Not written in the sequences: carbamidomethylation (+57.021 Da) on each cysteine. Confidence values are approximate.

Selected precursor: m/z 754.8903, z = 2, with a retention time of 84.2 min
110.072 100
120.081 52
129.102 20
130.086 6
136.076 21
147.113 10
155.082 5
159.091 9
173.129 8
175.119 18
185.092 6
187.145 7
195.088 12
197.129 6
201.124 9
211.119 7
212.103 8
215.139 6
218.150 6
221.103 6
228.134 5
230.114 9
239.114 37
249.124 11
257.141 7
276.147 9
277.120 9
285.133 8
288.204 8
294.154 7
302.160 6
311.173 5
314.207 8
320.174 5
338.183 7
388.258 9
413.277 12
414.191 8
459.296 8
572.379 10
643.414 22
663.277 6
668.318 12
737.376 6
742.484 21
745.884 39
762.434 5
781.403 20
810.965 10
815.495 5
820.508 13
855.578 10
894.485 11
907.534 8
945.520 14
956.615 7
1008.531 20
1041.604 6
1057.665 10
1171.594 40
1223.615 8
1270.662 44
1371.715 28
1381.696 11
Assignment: HTVYNIITNFMR [very high]
Modified residues: none
Formula: C68H105N19O18S
Error: +3.6 ppm
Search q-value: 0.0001
From protein: MMS19 nucleotide excision repair protein homolog (MMS19, Q96T76)
Order taken from the database: T8-M11
Peak assignments: {"175.119": "y_1", "668.318": "y_5", "781.403": "y_6", "894.485": "y_7", "1008.531": "y_8", "1171.594": "y_9", "1270.662": "y_10", "1371.715": "y_11", "239.114": "b_2", "338.183": "b_3", "221.103": "b_2-18", "320.174": "b_3-18", "211.119": "a_2", "745.884": "parent-18(2+)", "173.129": "TV-28 internal", "187.145": "IT-28 internal", "197.129": "IT-18 internal", "201.124": "TV internal", "215.139": "IT internal", "228.134": "NI internal", "110.072": "imm. H", "120.081": "imm. F", "136.076": "imm. Y"}

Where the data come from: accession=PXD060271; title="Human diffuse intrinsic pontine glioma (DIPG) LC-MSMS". Species sampled: Homo sapiens. The sample: material: cells; extract: anti-Flag immunoprecipitation. Enzymatic digestion was performed using trypsin. Fragmentation by HCD; spectra measured on Q Exactive HF.